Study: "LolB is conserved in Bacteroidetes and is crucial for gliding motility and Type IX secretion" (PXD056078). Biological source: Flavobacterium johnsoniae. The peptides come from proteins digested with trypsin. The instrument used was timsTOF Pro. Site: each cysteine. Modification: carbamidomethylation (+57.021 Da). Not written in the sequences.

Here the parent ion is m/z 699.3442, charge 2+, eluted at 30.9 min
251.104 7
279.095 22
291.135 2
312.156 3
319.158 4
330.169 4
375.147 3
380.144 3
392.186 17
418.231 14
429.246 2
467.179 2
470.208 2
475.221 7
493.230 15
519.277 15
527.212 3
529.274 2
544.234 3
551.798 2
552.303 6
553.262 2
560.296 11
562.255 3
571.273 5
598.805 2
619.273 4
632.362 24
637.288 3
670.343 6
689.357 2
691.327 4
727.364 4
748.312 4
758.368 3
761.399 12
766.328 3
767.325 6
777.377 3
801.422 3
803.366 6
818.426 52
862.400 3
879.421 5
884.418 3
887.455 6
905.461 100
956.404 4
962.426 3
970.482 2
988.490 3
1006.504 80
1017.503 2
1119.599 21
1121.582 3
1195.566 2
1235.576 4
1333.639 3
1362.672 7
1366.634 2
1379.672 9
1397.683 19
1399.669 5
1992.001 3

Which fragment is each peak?
- 319.158: y3
- 418.231: y4
- 519.277: y5
- 632.362: y6
- 761.399: y7
- 818.426: y8
- 905.461: y9
- 1006.504: y10
- 1119.599: y11
- 560.296: y11^2+
- 279.095: b2
- 392.186: b3
- 493.230: b4
- 637.288: b6
- 766.328: b7
- 879.421: b8
- 887.455: y9-H2O
- 988.490: y10-H2O
- 475.221: b4-H2O
- 562.255: b5-H2O
- 619.273: b6-H2O
- 748.312: b7-H2O
- 251.104: a2
- 1397.683: precursor
- 312.156: internal DIT-H2O
- 330.169: internal DIT

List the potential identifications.
1) YDITSGEITVDGK, 99%

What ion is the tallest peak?
The m/z 905.461 peak is y9, meaning the last 9 residues (SGEITVDGK), charge 1+.

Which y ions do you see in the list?
y3, y4, y5, y6, y7, y8, y9, y10 and y11.